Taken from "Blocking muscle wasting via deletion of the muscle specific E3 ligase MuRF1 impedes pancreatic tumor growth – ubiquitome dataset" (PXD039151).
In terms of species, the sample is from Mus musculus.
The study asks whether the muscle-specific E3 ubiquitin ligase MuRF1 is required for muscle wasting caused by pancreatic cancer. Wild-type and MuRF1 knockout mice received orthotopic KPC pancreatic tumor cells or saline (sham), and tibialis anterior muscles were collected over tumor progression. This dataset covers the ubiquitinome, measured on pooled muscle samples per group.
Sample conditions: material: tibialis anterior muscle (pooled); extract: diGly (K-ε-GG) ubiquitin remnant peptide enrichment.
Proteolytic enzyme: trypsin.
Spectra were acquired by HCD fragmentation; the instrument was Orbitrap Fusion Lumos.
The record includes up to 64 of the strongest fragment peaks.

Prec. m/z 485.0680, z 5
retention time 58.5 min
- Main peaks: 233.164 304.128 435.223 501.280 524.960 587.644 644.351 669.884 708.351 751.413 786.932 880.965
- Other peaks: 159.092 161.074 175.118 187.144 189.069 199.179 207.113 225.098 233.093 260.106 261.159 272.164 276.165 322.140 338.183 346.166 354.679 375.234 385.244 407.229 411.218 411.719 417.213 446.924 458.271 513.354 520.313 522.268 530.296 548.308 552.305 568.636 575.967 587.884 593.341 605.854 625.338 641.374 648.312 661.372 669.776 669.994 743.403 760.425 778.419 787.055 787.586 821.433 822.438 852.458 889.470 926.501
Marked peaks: [(175.118, "y1 +R"), (513.354, "y4 +LKP"), (926.501, "y7 +YSY"), (605.854, "y9^2 +KR"), (641.374, "y10^2 +A"), (669.884, "y11^2 +G"), (446.924, "y11^3"), (751.413, "y12^2 +Y"), (501.280, "y12^3"), (786.932, "y13^2 +A"), (524.960, "y13^3"), (852.458, "y14^2 +M"), (568.636, "y14^3"), (880.965, "y15^2 +G"), (587.644, "y15^3"), (625.338, "y16^3 +I"), (322.140, "b3 +YSA"), (435.223, "b4 +L"), (548.308, "b5 +I"), (661.372, "y11-NH3^2"), (778.419, "y13-NH3^2"), (233.093, "b2-H2O"), (304.128, "b3-H2O"), (417.213, "b4-H2O"), (530.296, "b5-H2O"), (821.433, "b15-NH3^2"), (407.229, "a4"), (520.313, "a5"), (161.074, "int. GM-CO"), (189.069, "int. GM"), (260.106, "int. GMA"), (385.244, "int. SALI")]
Putative peptide: YSALIIGMAYGAKRYSYLKPR - 99%
Modifications: none
Chemical formula: C113H177N29O28S
Calculated mass: 2420.3039 Da
Error: -0.1 ppm
Intensity explained: 65%
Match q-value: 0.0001
Source protein: ATP synthase F(0) complex subunit e, mitochondrial (Atp5me, Q06185)
Taxon: Mus musculus
Residues the ladder does not order: Y1-A3, K13-R14, Y15-Y17, L18-P20